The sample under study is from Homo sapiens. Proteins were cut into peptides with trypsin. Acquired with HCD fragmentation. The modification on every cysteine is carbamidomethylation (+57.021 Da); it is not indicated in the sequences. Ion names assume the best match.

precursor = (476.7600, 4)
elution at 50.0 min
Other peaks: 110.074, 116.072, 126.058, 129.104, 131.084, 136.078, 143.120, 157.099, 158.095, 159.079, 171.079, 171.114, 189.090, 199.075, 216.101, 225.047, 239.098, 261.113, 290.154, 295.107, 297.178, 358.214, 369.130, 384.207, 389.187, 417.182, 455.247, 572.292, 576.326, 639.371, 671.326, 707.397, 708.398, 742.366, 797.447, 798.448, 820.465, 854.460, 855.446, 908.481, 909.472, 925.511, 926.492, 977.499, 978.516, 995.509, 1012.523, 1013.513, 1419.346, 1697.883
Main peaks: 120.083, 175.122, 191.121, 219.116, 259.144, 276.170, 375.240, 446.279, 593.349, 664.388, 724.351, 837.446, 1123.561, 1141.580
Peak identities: 446.28 y4; 120.08 F immonium; 593.35 y5; 375.24 y3; 664.39 y6; 191.12 AF-CO internal; 1141.58 b12; 219.12 AF internal; 276.17 y2; 175.12 y1; 1123.56 b12-H2O; 259.14 y2-NH3; 724.35 b7-H2O; 855.45 b8; 908.48 b9-H2O; 995.51 b10-H2O; 742.37 b7; 926.49 b9; 129.10 GV-CO internal; 417.18 b4-H2O; 216.10 SAG internal; 159.08 SA internal; 358.21 y3-NH3; 131.08 SA-CO internal; 143.12 VA-CO internal; 199.08 b2-H2O; 290.15 AFA internal; 455.25 AFVH internal; 110.07 H immonium; 297.18 y5(2+); 1013.51 b10; 671.33 b6; 384.21 FVH internal; 158.10 y1-NH3; 157.10 GV internal; 576.33 y5-NH3; 171.11 VA internal; 189.09 a2
Sequence: ESAFVHAIASAGVAFAVTR
ID confidence: 99%
Calculated mass: 1902.9952 Da
Precursor mass error: +8.2 ppm